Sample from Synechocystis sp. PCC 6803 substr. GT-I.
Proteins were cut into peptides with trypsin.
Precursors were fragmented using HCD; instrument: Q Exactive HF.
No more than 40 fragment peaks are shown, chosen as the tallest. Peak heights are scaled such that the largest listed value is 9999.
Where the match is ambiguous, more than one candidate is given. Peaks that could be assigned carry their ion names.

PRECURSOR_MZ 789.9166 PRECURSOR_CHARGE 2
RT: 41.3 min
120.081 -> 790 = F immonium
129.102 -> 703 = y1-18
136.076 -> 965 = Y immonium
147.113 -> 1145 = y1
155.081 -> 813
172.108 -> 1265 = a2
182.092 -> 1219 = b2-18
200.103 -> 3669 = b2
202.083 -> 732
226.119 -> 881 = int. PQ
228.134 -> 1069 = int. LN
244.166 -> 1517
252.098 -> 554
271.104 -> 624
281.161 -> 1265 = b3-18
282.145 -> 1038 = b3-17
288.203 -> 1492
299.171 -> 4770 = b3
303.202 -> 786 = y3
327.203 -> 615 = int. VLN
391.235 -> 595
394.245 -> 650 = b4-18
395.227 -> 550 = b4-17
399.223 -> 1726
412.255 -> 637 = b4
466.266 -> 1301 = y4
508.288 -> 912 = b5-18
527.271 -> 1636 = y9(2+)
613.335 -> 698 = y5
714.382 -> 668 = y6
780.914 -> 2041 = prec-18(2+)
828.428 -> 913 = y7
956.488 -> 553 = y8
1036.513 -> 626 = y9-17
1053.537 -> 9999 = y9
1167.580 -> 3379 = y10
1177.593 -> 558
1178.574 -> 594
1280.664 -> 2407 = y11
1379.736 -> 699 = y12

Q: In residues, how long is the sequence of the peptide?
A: Residues: 14.

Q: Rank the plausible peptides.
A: QAVLNPQNTFYGVK
Estimated confidence: secure
Alternatives: none close

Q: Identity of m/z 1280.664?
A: The peak at m/z 1280.664 is y11: the last 11 residues (LNPQNTFYGVK), charge 1+.

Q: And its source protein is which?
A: Chaperone protein dnaK3 (dnaK3, P73098), residues 57 to 70.

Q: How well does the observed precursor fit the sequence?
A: With a calculated m/z of 789.9174, the error comes to -1.0 ppm.